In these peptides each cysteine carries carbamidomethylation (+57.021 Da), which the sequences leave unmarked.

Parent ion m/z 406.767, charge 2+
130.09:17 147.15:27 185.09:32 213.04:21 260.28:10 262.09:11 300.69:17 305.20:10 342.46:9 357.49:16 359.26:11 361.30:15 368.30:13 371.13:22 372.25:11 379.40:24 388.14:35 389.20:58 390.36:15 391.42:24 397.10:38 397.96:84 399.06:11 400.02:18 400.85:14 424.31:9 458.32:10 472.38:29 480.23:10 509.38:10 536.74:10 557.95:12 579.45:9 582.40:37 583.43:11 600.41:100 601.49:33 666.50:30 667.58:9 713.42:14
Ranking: {"VILKPDK": 0.80}
Fragment matches: 130.09 [y1-NH3]; 147.15 [y1]; 185.09 [a2]; 213.04 [b2]; 262.09 [y2]; 300.69 [y5^2]; 357.49 [y6^2]; 359.26 [y3]; 397.96 [prec-H2O^2]; 600.41 [y5]; 601.49 [y5 iso1]; 666.50 [b6]; 667.58 [b6 iso1]; 713.42 [y6]

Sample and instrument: Origin (species): Homo sapiens. Experimental condition: strain: BT474; material: isolated integrin-associated adhesion complexes. Spectrometer: LTQ FT. Fragment m/z values are accurate only to about 0.5.